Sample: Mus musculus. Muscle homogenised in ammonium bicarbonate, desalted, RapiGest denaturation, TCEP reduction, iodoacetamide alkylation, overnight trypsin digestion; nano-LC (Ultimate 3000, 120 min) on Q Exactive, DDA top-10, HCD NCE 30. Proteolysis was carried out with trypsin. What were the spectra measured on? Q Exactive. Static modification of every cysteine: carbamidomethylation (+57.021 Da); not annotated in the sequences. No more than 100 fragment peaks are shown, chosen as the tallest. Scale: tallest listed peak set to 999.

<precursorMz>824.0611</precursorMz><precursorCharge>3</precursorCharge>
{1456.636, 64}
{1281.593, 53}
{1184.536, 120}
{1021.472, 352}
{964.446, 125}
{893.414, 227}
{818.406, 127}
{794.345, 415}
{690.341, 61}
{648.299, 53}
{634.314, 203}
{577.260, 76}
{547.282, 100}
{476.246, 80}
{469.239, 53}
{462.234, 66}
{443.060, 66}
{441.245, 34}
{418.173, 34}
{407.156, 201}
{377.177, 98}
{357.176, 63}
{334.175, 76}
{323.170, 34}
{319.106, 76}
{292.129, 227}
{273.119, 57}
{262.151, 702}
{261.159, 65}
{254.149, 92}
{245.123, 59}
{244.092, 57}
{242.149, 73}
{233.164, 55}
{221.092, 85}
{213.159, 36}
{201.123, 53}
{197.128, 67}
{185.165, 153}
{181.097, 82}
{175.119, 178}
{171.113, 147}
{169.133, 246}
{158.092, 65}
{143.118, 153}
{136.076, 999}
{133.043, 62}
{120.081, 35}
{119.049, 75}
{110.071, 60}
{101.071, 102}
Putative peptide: AVYQDLQPVGSGAYGAVCSAVDSR, 0.99
Modified residues: only the fixed ones
Calculated mass: 2469.1594 Da
Precursor error: +0.8 ppm
Cleavages seen: 18 of 23
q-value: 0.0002
Protein: Mitogen-activated protein kinase 12 (Mapk12, O08911)
Organism: Mus musculus
Measured neutral mass: 2469.161 Da
Stretches of unproven order: A1-V2, P8-V9, G10-A13
Labelled peaks: 175.119 = y1 +R, 262.151 = y2 +S, 377.177 = y3 +D, 476.246 = y4 +V, 547.282 = y5 +A, 634.314 = y6 +S, 794.345 = y7 +C, 893.414 = y8 +V, 964.446 = y9 +A, 1021.472 = y10 +G, 1184.536 = y11 +Y, 1456.636 = y15, 171.113 = b2 +AV, 334.175 = b3 +Y, 462.234 = b4 +Q, 577.260 = b5 +D, 690.341 = b6 +L, 818.406 = b7 +Q, 158.092 = y1-NH3, 245.123 = y2-NH3, 143.118 = a2, 169.133 = internal PV-CO, 197.128 = internal PV, 221.092 = internal YG, 242.149 = internal LQ, 244.092 = internal QD, 254.149 = internal PVG, 273.119 = internal GSGA, 292.129 = internal YQ, 319.106 = internal CSA, 357.176 = internal QDL, 407.156 = internal YQD, 418.173 = internal AVCS, 469.239 = internal PVGSGA, 101.071 = imm. Q, 133.043 = imm. C(cam), 136.076 = imm. Y